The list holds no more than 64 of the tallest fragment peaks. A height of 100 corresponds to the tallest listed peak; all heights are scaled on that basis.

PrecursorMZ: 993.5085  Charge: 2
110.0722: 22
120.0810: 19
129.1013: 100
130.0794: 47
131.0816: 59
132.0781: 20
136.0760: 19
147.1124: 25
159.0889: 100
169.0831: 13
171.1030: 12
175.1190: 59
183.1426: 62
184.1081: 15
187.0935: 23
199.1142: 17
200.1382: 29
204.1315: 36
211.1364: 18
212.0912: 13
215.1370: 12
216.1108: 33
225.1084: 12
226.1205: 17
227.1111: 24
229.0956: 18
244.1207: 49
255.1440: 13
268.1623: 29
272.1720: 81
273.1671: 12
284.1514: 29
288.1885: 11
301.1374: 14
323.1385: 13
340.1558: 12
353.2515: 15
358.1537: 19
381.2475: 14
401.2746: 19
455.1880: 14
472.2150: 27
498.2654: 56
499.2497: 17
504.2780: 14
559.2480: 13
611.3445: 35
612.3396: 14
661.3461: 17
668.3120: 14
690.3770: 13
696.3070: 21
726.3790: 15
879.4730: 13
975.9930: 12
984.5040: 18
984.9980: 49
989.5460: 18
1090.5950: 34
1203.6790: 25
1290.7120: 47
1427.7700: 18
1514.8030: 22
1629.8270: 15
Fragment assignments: Imm-H = 110.0722, y1 = 175.1190, b2 = 229.0956, b4-NH3 = 455.1880, b4 = 472.2150, b5 = 559.2480, a6 = 668.3120, b6 = 696.3070, y15²⁺ = 879.4730, prec-H2O²⁺ = 984.5040, prec-NH3²⁺ = 984.9980, y8 = 989.5460, y9 = 1090.5950, y10 = 1203.6790, y11 = 1290.7120, y12 = 1427.7700, y13 = 1514.8030, y14 = 1629.8270
Ranked matches:
#1 NNKDSHSLTTNIMEILR | very high, 99%
Theoretical neutral mass: 1985.0000 Da | Error: +1.2 ppm | Bond coverage: 9 of 16 | Precursor neutral mass: 1985.002 Da | Order taken from the database: T10-L16

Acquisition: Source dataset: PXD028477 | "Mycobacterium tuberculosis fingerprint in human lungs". Species in the dataset: Homo sapiens and Mycobacterium tuberculosis H37Rv. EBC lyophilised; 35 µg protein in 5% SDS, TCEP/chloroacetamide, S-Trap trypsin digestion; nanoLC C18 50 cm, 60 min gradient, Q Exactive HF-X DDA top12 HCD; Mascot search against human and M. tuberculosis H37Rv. Recorded for this sample: material: exhaled breath condensate; extract: total protein, trypsin digest. For digestion, trypsin was used. Instrument of acquisition: Q Exactive HF-X.